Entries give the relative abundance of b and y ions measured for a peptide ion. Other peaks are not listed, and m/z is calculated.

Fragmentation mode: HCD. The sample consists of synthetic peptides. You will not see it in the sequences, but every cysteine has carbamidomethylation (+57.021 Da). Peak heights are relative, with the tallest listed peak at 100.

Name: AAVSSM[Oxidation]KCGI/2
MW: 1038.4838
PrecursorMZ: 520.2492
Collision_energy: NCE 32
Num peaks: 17
132.102 6 y1
143.081 40 b2
189.123 7 y2
242.150 21 b3
329.182 6 b4
349.154 7 y3
356.162 6 y6^2
399.678 7 y7^2
449.212 11 y8^2
477.249 29 y4
624.284 16 y5
711.316 39 y6
798.348 100 y7
851.375 3 b8
897.417 19 y8
908.396 5 b9
968.454 2 y9

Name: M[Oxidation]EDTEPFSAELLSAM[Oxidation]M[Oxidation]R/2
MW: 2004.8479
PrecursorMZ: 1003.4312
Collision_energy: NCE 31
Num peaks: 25
175.119 10 y1
277.085 100 b2
322.154 7 y2
392.112 93 b3
469.190 15 y3
493.160 66 b4
540.227 24 y4
622.202 41 b5
627.259 71 y5
692.834 14 y12^2
719.255 3 b6
740.343 36 y6
853.427 24 y7
866.324 3 b7
953.356 3 b8
982.470 24 y8
1024.393 3 b9
1053.507 20 y9
1140.539 27 y10
1153.435 2 b10
1266.519 2 b11
1287.607 7 y11
1384.660 85 y12
1513.703 7 y13
1614.750 2 y14

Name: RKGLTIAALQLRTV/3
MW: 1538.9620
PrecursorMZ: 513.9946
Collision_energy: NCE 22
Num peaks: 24
219.134 14 y2
308.692 14 y5^2
335.224 23 b6^2
365.235 32 y6^2
370.742 32 b7^2
375.235 27 y3
400.753 14 y7^2
406.261 68 b8^2
436.272 14 y8^2
462.803 77 b9^2
488.319 68 y4
526.832 64 b10^2
556.357 9 b5
583.374 18 b11^2
616.378 100 y5
661.425 27 b12^2
669.441 18 b6
711.949 9 b13^2
729.462 45 y6
740.478 18 b7
800.499 41 y7
811.515 23 b8
871.536 23 y8
924.599 5 b9

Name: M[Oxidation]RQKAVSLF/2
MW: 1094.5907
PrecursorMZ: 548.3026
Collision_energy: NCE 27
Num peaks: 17
166.086 13 y1
279.170 20 y2
304.144 3 b2
316.171 4 b5^2
365.705 20 b6^2
366.202 15 y3
409.221 22 b7^2
432.202 4 b3
465.271 4 y4
465.763 100 b8^2
536.308 2 y5
560.297 12 b4
631.334 15 b5
664.403 1 y6
730.403 43 b6
817.435 12 b7
930.519 3 b8

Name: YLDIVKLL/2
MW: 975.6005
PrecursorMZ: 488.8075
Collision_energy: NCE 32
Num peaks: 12
132.102 32 y1
245.186 16 y2
277.155 52 b2
373.281 100 y3
392.182 76 b3
472.349 40 y4
505.266 8 b4
585.433 36 y5
700.460 77 y6
732.429 13 b6
813.544 29 y7
845.513 9 b7

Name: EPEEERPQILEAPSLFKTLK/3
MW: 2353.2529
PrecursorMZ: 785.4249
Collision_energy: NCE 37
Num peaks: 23
147.113 18 y1
227.103 6 b2
260.197 9 y2
361.245 24 y3
418.766 1 y7^2
467.292 42 y8^2
489.340 27 y4
502.811 9 y9^2
611.309 4 b10^2
636.408 32 y5
749.492 21 y6
770.332 5 b6
836.524 37 y7
871.022 4 y15^2
933.577 100 y8
1000.065 4 y17^2
1004.614 29 y9
1064.586 10 y18^2
1108.527 5 b9
1133.656 22 y10
1221.611 5 b10
1246.741 6 y11
1350.654 6 b11

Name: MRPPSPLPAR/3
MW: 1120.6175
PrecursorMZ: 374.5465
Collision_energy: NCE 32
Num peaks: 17
172.108 7 y3^2
175.119 35 y1
193.104 2 b3^2
241.631 3 b4^2
246.156 7 y2
277.176 3 y5^2
285.147 4 b5^2
288.149 15 b2
333.673 11 b6^2
343.209 100 y3
385.202 15 b3
390.215 1 b7^2
456.293 9 y4
495.796 3 y9^2
553.346 26 y5
569.286 44 b5
640.378 2 y6

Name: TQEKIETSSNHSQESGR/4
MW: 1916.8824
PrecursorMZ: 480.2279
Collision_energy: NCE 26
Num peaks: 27
230.114 31 b2
232.140 1 y2
319.172 8 y3
332.156 4 y6^2
359.156 6 b3
363.495 4 y10^3
365.193 7 b6^2
397.178 6 y11^3
400.686 8 y7^2
415.716 2 b7^2
419.202 2 b11^3
448.215 16 y4
457.707 8 y8^2
487.251 5 b4
501.223 26 y9^2
520.585 15 y14^3
544.739 60 y10^2
563.599 100 y15^3
576.274 15 y5
595.263 94 y11^2
606.286 34 y16^3
659.785 38 y12^2
663.306 24 y6
716.327 33 y13^2
729.378 6 b6
780.374 2 y14^2
800.365 4 y7

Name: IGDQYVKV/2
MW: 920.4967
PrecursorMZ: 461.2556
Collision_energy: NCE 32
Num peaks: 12
118.086 10 y1
171.113 20 b2
246.181 70 y2
286.140 9 b3
345.250 20 y3
414.198 5 b4
508.313 13 y4
577.262 6 b5
636.372 13 y5
676.330 1 b6
751.398 18 y6
808.420 100 y7

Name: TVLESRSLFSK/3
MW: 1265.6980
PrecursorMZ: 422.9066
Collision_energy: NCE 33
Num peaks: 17
147.113 47 y1
201.123 33 b2
234.145 55 y2
314.207 1 b3
343.695 2 b6^2
381.213 13 y3
412.735 29 y7^2
477.256 24 y8^2
494.297 1 y4
533.798 100 y9^2
581.329 4 y5
583.332 8 y10^2
686.383 27 b6
737.430 1 y6
824.462 20 y7
953.505 18 y8
1066.589 2 y9

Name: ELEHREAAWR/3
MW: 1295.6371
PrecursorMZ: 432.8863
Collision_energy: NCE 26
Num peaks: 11
175.119 6 y1
243.134 5 b2
361.198 7 y2
394.712 38 y6^2
432.235 17 y3
463.241 89 y7^2
503.272 9 y4
527.763 100 y8^2
561.770 3 b9^2
584.305 18 y9^2
632.315 8 y5

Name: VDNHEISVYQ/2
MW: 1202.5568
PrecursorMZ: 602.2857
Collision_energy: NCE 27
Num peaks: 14
147.076 100 y1
310.140 92 y2
398.185 2 b7^2
409.208 2 y3
438.217 2 y7^2
447.719 1 b8^2
466.204 5 b4
496.240 2 y4
529.251 1 b9^2
595.247 24 b5
708.331 35 b6
795.363 26 b7
894.432 46 b8
1057.495 35 b9

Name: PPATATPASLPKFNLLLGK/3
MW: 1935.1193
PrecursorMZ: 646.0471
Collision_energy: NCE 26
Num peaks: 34
147.113 13 y1
195.113 6 b2
204.134 43 y2
266.150 5 b3
317.218 23 y3
367.198 6 b4
430.302 5 y4
438.235 5 b5
466.800 3 y8^2
515.326 100 y9^2
539.282 24 b6
571.868 8 y10^2
615.384 5 y11^2
657.429 4 y6
697.377 9 b14^2
699.429 18 y13^2
707.372 14 b8
749.953 9 y14^2
753.919 11 b15^2
785.472 13 y15^2
794.404 34 b9
804.498 20 y7
810.461 13 b16^2
835.996 27 y16^2
867.003 13 b17^2
871.514 33 y17^2
895.514 5 b18^2
907.488 54 b10
920.041 44 y18^2
932.593 8 y8
1029.646 56 y9
1142.730 3 y10
1229.762 1 y11
1397.851 6 y13

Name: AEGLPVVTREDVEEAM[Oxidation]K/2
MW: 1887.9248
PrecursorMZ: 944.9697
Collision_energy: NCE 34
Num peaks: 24
147.113 14 y1
201.087 31 b2
258.108 100 b3
294.148 19 y2
365.185 13 y3
371.193 8 b4
468.245 2 b5
494.228 5 y4
567.314 4 b6
623.271 2 y5
698.359 1 b13^2
722.339 3 y6
759.877 14 y13^2
798.399 3 b15^2
844.930 2 y15^2
1167.600 18 b11
1223.557 3 y10
1266.669 4 b12
1322.626 3 y11
1395.711 12 b13
1518.747 16 y13
1524.754 16 b14
1595.791 11 b15
1742.827 2 b16